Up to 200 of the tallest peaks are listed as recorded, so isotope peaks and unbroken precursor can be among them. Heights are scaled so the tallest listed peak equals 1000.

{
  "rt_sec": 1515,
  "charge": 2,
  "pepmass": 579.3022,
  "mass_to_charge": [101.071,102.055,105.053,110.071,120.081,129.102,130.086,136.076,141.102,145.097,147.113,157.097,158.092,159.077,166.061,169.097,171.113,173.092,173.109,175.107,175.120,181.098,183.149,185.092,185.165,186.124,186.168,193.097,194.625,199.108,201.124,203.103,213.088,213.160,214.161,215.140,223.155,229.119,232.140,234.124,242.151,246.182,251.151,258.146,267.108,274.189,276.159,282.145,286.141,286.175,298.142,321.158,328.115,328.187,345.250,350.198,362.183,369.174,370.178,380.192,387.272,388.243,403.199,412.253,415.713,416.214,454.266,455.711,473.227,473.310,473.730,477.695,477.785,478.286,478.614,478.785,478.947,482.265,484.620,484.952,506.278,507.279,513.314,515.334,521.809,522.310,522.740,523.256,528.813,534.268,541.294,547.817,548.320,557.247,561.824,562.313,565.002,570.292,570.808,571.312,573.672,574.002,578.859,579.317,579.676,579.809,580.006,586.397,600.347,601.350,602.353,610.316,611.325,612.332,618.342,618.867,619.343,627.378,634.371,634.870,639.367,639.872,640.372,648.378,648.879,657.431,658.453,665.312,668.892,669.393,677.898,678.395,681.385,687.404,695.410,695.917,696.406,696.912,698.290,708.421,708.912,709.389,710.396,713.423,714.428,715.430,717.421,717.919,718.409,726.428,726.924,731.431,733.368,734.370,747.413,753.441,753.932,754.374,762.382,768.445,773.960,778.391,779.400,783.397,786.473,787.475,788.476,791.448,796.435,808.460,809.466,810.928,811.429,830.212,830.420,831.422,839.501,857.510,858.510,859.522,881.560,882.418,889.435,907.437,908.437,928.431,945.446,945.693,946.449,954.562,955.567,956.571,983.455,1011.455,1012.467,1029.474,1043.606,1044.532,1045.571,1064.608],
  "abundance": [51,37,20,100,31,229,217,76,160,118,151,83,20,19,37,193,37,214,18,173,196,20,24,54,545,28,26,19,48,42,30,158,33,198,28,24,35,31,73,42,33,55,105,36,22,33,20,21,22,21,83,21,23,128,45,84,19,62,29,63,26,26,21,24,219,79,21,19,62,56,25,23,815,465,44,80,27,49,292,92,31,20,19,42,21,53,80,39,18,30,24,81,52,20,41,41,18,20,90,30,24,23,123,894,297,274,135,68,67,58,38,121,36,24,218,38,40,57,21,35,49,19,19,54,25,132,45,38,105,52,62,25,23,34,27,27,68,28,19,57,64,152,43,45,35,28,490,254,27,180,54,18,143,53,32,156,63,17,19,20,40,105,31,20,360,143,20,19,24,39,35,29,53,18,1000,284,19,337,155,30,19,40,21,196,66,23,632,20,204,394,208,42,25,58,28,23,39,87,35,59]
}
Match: LVDPDCQLVR (almost certain)
Elemental formula: C49H84N14O16S
Calculated monoisotopic mass: 1156.5910 Da
Share of listed intensity explained: 24%
Cleavages seen: 8 of 9
Source protein: ATP-dependent 6-phosphofructokinase (pfkA, B2UL30)
Observed mass: 1156.590 Da
Stretches of unproven order: L1-V2
Explained peaks:
830.420	y7
945.446	y8
185.165	a2
831.422	y7 M+1
415.713	y7^2
618.342	y5
946.449	y8 M+1
213.160	b2
175.120	y1
733.368	y6
328.187	b3
416.214	y7^2 M+1
473.227	y8^2
734.370	y6 M+1
101.071	Q immonium
515.334	y4
619.343	y5 M+1
274.189	y2
214.161	b2 M+1
186.168	a2 M+1
387.272	y3
473.730	y8^2 M+1
928.431	y8-NH3
328.115	internal-DPD
158.092	y1-NH3
570.292	precursor-H2O^2
Likely co-fragmented peptide: TTPAEALQVVK (2+, m/z 578.83): y1 147.113, b2 203.103, y2 246.182, y3 345.250, y4 473.310, y5 586.397, y6 657.431, y7 786.473, y8 857.510, y9 954.562

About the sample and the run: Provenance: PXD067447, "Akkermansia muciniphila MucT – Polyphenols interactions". Origin (species): Akkermansia muciniphila ATCC BAA-835. The sample: strain: MucT (ATCC BAA-835); material: cells; medium: basal medium; treatment: vehicle control; time: 12 h. For digestion, trypsin was used. Data were collected with HCD fragmentation on Orbitrap Exploris 480.